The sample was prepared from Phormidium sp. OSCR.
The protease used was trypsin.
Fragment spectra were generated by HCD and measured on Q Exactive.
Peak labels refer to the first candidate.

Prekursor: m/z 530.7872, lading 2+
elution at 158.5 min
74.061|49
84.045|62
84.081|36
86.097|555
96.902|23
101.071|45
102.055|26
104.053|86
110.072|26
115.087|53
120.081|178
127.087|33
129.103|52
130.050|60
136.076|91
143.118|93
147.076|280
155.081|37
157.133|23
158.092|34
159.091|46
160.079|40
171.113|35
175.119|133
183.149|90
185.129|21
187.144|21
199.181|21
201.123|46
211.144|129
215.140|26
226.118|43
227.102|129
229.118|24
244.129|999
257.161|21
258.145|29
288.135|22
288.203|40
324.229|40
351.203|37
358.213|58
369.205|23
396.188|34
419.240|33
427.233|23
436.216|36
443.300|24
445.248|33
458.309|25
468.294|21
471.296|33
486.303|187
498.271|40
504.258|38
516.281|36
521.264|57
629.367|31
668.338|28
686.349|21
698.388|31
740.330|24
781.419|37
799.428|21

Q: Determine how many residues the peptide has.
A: Number of residues: 10.

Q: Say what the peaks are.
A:
imm(T) 74.061
imm(Q-NH3) 84.045
imm(L/I) 86.097
imm(Q) 101.071
imm(F) 120.081
y1-NH3 130.050
y1 147.076
a2 183.149
b2 211.144
y2-H2O 226.118
y2-NH3 227.102
y2 244.129
b3 324.229
internal-PLF 358.213
a4 443.300
internal-PLFS 445.248
b4 471.296
internal-PLFSA 516.281
b6 629.367
b7-H2O 698.388
b8-H2O 799.428

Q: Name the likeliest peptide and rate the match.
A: LPLFSASTPQ
Posterior probability: 99%